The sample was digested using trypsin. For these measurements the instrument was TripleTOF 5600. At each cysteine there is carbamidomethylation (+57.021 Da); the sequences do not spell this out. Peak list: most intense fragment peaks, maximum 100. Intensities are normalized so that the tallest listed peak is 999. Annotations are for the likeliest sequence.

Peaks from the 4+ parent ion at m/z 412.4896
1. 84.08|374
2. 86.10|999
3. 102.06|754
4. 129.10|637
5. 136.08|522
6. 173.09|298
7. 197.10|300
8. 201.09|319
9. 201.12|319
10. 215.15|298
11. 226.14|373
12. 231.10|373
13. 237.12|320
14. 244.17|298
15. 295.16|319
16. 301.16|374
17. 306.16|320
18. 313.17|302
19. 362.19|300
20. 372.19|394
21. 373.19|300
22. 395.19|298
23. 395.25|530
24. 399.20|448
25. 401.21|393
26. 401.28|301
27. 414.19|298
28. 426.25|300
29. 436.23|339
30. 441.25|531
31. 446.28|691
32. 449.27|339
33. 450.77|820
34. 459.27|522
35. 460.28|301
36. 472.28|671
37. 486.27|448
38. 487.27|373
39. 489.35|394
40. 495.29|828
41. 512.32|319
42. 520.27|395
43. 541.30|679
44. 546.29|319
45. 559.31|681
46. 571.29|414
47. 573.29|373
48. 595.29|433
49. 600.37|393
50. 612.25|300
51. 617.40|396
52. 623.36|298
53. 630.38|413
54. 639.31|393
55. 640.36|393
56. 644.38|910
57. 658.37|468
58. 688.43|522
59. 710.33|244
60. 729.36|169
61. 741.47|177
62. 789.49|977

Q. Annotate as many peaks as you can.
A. 86.10 = Imm-L/I, 102.06 = Imm-E, 129.10 = y1-H2O, 395.25 = y7++, 472.28 = b4, 486.27 = y9-H2O++, 489.35 = y4, 495.29 = y9++, 541.30 = b5-H2O, 559.31 = b5, 571.29 = b11-NH3++, 600.37 = y5-NH3, 617.40 = y5, 630.38 = a6, 640.36 = b6-H2O, 658.37 = b6, 688.43 = y6, 789.49 = y7

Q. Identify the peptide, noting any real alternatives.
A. KITESVAETAQTIKK
Probability: 99%

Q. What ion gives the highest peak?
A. What appears at m/z 86.10 is Imm-L/I, namely the immonium ion of leucine or isoleucine.

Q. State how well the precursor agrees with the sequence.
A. By calculation the m/z is 412.4885, which means an error of +2.6 ppm.

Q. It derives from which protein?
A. Synapse-associated protein 1 (SYAP1, Q96A49), residues 71 to 85.